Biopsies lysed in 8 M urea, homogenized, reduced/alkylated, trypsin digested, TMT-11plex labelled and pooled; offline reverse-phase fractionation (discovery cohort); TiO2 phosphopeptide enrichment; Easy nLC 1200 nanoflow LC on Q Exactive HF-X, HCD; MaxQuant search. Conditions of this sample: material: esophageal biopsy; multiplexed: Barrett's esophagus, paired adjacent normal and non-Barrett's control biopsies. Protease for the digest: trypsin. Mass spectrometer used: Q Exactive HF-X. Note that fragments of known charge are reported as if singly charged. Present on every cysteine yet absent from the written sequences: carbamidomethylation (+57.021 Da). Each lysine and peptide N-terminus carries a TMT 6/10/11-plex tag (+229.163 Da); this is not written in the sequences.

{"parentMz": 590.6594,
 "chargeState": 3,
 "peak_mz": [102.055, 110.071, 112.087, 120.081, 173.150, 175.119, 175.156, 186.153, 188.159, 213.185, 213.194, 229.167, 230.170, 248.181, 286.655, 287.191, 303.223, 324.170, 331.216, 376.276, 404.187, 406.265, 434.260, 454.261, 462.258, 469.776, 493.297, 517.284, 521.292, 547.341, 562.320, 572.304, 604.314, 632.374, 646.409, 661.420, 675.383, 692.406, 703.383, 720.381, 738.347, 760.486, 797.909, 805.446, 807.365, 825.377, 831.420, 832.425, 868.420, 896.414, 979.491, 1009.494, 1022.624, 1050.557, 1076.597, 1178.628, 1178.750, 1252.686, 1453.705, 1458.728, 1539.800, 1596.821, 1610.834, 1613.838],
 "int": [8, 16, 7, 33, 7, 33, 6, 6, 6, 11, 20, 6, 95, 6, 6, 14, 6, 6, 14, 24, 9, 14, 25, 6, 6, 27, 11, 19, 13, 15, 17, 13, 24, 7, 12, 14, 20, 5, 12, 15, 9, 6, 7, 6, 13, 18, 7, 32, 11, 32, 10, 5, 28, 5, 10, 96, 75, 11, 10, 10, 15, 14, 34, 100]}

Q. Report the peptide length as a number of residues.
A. Number of residues: 11.

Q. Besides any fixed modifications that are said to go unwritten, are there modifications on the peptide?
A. None.

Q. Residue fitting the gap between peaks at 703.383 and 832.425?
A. The spacing of 129.042 matches glutamate (E), whose residue mass is 129.043.

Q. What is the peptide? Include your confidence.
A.
- TGESVEFVCKR	near certain

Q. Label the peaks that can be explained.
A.
  175.12 y1
  692.41 y3
  469.78 y5^2+
  720.38 y10^2+
  331.22 b1
  517.28 b3
  604.31 b4
  703.38 b5
  832.43 b6
  979.49 b7
  675.38 y3-NH3
  1050.56 y6-NH3
  303.22 a1
  102.06 Imm-E
  112.09 Imm-R-NH3
  120.08 Imm-F
  230.17 cleaved tag